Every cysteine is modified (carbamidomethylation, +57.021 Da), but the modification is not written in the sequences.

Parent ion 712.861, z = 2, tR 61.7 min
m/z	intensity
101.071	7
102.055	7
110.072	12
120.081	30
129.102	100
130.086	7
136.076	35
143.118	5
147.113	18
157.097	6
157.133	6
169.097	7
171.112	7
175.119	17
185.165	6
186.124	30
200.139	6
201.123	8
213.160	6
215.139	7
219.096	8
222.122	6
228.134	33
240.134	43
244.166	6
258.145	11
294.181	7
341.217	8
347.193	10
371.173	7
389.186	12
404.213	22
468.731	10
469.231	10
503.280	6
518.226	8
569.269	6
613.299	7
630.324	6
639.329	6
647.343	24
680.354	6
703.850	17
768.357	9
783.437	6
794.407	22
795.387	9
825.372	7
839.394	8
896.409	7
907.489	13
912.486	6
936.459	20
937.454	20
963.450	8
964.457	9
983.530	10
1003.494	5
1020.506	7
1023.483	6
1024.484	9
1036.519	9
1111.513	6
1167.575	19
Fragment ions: 219.10 y2 +AE, 347.19 y3 +K, 404.21 y4 +G, 503.28 y5 +V, 647.34 y7 +GS, 794.41 y8 +F, 907.49 y9 +L, 1036.52 y10 +E, 1167.58 y11 +M, 258.15 b2 +EK, 389.19 b3 +M, 518.23 b4 +E, 639.33 b12²⁺, 240.13 b2-H2O, 371.17 b3-H2O, 613.30 b5-H2O, 1003.49 b9-H2O, 630.32 b12-H2O²⁺, 102.06 a1, 703.85 parent-H2O²⁺, 120.08 immonium F
Assignment: EKMELFGSVGKAE (almost certain)
Modified residues: none; Calculated monoisotopic mass: 1423.7017 Da; Backbone bonds with an ion: 10 of 12; Measured neutral mass: 1423.707 Da

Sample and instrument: Digested with trypsin.